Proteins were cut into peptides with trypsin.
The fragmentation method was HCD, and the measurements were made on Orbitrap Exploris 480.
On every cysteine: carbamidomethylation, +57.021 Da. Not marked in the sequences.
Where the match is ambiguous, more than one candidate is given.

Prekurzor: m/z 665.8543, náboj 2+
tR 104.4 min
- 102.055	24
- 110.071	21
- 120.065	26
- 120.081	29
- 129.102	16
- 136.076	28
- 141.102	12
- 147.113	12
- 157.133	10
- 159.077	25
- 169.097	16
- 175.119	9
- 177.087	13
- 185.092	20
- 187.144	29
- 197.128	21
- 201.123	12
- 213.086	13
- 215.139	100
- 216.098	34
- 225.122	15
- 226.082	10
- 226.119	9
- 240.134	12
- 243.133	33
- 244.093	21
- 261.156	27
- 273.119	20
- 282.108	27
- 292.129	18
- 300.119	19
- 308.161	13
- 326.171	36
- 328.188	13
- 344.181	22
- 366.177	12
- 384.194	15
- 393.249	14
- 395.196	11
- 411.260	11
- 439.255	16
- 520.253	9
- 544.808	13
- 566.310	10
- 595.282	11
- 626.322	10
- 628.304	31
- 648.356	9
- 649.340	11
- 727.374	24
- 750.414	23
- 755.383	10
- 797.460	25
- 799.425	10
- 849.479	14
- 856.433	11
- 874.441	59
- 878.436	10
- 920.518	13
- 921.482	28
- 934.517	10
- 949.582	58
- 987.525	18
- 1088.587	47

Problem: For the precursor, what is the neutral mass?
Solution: Using (m/z − 1.00728) × 2, the mass is 1329.694 Da.

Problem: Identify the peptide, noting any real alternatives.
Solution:
#1 ELTIFVHSLGGGT 99%

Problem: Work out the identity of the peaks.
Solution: y1 at 120.065, y2 at 177.087, y7 at 628.304, y8 at 727.374, y9 at 874.441, y10 at 987.525, b2 at 243.133, b3 at 344.181, y2-H2O at 159.077, y3-H2O at 216.098, y4-H2O at 273.119, y9-H2O at 856.433, b2-H2O at 225.122, b3-H2O at 326.171, b4-H2O at 439.255, a1 at 102.055, a2 at 215.139, int. SL at 201.123, immonium H at 110.071, immonium F at 120.081

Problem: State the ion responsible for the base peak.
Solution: m/z 215.139 is a2: the first 2 residues (EL), charge 1+, minus CO.

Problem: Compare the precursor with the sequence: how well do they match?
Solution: The calculated m/z equals 665.8537; accordingly, the error equals +0.9 ppm.

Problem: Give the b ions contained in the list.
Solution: b2 and b3.